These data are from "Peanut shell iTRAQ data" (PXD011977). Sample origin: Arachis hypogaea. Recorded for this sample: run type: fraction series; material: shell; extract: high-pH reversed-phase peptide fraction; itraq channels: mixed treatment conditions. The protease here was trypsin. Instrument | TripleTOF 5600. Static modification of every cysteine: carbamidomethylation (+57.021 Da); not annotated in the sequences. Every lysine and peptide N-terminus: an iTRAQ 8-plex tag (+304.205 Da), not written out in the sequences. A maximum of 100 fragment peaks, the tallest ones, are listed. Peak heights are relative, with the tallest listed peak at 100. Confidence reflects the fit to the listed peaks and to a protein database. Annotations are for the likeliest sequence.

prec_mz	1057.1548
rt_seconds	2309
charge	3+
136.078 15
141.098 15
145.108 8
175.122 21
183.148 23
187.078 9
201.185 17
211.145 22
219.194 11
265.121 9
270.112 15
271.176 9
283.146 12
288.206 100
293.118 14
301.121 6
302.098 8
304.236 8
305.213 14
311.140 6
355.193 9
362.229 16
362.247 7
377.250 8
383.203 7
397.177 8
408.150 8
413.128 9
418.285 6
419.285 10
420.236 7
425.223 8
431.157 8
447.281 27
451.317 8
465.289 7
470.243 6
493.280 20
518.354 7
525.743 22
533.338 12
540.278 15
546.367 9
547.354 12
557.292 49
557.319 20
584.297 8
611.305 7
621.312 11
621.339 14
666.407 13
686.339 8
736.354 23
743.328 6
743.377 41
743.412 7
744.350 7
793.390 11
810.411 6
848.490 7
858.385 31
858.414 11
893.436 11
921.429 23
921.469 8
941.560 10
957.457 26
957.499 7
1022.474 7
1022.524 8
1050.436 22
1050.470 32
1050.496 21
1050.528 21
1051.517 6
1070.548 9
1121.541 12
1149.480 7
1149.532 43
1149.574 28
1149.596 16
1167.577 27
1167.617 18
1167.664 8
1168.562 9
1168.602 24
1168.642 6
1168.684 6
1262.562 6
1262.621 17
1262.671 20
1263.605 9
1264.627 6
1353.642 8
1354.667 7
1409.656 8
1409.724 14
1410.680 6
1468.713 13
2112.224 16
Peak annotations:
175.122  y1 +R
288.206  y2 +L
557.292  y5 +PGD
686.339  y6 +E
743.377  y7 +G
858.385  y8 +D
957.457  y9 +V
1070.548  y10 +I
1167.617  y11 +P
584.297  y11^2
1353.642  y13 +GE
1468.713  y14 +D
362.229  b1 +G
493.280  b2 +M
621.339  b3 +Q
736.354  b4 +D
793.390  b5 +G
921.429  b6 +Q
1050.470  b7 +E
1149.532  b8 +V
1262.621  b9 +L
1409.724  b10 +F
271.176  y2-17
540.278  y5-17
1149.596  y11-18
1051.517  y19-18^2
893.436  a6
1022.474  a7
1121.541  a8
302.098  internal EDG
136.078  imm Y
305.213  intact tag
Top candidate: GMQDGQEVLFYEDGEPIVDGEPGDLR - almost certain
Elemental formula: C130[13C]7H209N34[15N]O49S
Theoretical neutral mass: 3168.4864 Da
Intensity explained: 46%
Bond coverage: 21 of 25
Residues whose order the peaks leave open: Y11-E12, G14-E15, P22-D24